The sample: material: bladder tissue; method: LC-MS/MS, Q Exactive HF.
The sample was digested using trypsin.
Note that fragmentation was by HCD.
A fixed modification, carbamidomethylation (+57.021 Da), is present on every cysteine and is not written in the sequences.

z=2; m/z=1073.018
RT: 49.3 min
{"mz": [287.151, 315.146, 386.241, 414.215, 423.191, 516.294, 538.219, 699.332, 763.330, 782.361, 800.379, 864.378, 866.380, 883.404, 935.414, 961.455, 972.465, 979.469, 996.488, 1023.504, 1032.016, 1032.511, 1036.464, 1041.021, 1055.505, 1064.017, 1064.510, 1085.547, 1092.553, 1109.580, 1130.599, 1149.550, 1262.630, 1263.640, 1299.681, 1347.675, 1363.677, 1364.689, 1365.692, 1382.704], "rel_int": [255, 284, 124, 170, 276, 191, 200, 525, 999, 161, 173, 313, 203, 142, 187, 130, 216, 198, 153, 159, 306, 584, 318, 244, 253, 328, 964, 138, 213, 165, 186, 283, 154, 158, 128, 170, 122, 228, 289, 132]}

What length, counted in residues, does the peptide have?
It contains 19 residues.

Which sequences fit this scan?
QWVSSGHTLLTATPQDM[Oxidation]EK
Confidence: 0.99

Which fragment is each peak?
423.19 is y3+ | 538.22 is y4+ | 763.33 is y6+ | 864.38 is y7+ | 935.41 is y8+ | 1036.46 is y9+ | 1149.55 is y10+ | 1262.63 is y11+ | 1363.68 is y12+ | 315.15 is b2+ | 414.22 is b3+ | 782.36 is b7+ | 883.40 is b8+ | 996.49 is b9+ | 1109.58 is b10+ | 1382.70 is b13+ | 699.33 is y6-CH4SO+ | 800.38 is y7-CH4SO+ | 972.47 is y9-CH4SO+ | 1085.55 is y10-CH4SO+ | 1299.68 is y12-CH4SO+ | 866.38 is b8-NH3+ | 979.47 is b9-NH3+ | 1092.55 is b10-NH3+ | 1263.64 is b12-H2O+ | 1364.69 is b13-H2O+ | 1365.69 is b13-NH3+ | 287.15 is a2+ | 1041.02 is precursor-CH4SO++ | 1064.02 is precursor-H2O++ | 1064.51 is precursor-NH3++

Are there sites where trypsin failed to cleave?
Count: 0.

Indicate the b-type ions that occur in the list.
b2, b3, b7, b8, b9, b10 and b13.

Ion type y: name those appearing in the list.
y3, y4, y6, y7, y8, y9, y10, y11 and y12.